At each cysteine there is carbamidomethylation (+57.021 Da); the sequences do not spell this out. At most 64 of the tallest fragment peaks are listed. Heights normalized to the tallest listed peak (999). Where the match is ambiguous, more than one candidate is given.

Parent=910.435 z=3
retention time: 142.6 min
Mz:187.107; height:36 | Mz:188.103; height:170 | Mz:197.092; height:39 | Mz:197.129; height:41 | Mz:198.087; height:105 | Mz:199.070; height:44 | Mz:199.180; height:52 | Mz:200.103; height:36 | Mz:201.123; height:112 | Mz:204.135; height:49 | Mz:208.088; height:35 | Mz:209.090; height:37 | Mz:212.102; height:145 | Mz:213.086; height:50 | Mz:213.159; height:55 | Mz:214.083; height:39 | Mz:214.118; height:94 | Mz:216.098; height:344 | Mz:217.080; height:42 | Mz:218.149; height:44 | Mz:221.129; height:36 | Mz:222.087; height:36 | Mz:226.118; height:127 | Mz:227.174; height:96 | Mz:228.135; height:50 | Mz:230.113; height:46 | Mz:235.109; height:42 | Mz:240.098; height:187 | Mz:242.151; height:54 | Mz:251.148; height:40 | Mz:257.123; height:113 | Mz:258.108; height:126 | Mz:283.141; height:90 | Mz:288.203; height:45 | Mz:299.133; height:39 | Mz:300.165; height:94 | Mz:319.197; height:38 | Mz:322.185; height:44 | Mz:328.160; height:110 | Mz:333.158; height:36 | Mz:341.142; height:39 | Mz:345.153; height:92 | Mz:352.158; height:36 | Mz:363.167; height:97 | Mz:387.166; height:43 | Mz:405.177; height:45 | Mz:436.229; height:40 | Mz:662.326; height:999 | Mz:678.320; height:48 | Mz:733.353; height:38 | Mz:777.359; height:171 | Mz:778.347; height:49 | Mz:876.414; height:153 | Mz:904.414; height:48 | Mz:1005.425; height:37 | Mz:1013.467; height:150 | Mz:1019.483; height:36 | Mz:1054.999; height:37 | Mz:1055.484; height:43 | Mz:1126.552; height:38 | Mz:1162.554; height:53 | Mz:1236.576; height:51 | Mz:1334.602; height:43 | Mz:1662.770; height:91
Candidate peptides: unidentified
Neutral mass: 2728.283 Da

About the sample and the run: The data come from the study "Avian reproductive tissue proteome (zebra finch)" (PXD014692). Organism(s): Taeniopygia guttata. Recorded for this sample: run type: fraction series; extract: RIPA buffer protein extract, SDS-PAGE in-gel tryptic digest. Protease for the digest: trypsin. Tandem mass spectra were obtained on Q Exactive by means of HCD fragmentation.